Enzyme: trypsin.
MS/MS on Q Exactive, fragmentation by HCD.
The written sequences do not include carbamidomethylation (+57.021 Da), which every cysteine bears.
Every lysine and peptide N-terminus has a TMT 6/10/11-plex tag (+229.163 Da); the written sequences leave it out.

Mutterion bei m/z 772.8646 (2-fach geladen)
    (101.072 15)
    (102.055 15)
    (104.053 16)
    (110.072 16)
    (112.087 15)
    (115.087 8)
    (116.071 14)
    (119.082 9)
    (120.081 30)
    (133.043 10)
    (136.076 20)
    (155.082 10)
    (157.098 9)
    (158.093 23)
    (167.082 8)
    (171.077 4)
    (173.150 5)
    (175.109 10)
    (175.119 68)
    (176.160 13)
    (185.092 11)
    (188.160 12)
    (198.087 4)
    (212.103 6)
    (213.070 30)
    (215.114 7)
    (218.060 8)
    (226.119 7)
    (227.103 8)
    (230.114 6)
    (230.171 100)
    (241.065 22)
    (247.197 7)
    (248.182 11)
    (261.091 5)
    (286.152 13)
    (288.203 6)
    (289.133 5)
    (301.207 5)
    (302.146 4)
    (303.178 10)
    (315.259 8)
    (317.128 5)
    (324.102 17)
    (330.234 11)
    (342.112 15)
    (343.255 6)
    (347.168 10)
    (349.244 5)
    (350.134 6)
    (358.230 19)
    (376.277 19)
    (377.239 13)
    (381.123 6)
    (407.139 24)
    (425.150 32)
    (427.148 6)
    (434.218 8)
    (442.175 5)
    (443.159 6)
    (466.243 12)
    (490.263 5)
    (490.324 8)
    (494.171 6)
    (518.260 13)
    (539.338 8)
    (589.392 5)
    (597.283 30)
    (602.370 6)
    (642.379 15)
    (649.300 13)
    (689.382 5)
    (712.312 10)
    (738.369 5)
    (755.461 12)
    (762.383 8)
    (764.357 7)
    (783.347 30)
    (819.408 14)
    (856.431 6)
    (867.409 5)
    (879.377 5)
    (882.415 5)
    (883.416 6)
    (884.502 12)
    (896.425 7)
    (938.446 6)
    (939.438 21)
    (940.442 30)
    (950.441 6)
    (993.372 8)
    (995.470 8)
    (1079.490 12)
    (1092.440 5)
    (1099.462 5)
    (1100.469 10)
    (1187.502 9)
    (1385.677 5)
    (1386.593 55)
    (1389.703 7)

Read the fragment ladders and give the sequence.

Converting the precursor at m/z 772.8646 (2+) to neutral mass gives 1543.715 Da.

y series, reading in from the C-terminus, initial value water plus a proton (19.018):
y1 175.119: +156.101 = R
y(n) 466.243: +291.124 = a gap consistent with Q + Y
y(n) 783.347: +317.104 = a gap consistent with M + W
y(n) 896.425: +113.078 = L/I
y(n) 1187.502: +291.077 = a gap consistent with C(+57.02) + M
What remains between the final y ion and the whole peptide (MH+)? 357.22 = Q with the terminal +229.16

b ions in order from the N-terminus, measured from a proton (1.007):
b1 358.230: +357.223 = Q with the terminal +229.16
b2 518.260: +160.030 = C(+57.02)
b3 649.300: +131.040 = M
b4 762.383: +113.083 = L/I
b5 819.408: +57.025 = G
b6 950.441: +131.033 = M
b7 1079.490: +129.049 = E

What the steps support is QCMLGME(291.124 Da)R; they leave the rest open. Any L could be I.

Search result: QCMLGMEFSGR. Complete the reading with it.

291.124: FSG, 291.122 by calculation
The peptide's calculated mass is 1543.715 Da.

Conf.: 0.99
Fragment annotation: Q immonium at 101.07, E immonium at 102.06, M immonium at 104.05, R-NH3 immonium at 112.09, F immonium at 120.08, C(cam) immonium at 133.04, y(1)-NH3 at 158.09, y(1) at 175.12, y(2)-NH3 at 215.11, intact tag at 230.17, y(3)-NH3 at 302.15, a(1) at 330.23, b(1) at 358.23, y(4) at 466.24, a(2) at 490.26, b(2) at 518.26, b(3) at 649.30, b(4) at 762.38, p-NH3++ at 764.36, y(7) at 783.35, b(5) at 819.41, y(8) at 896.43, b(6) at 950.44, b(7) at 1079.49, y(10) at 1187.50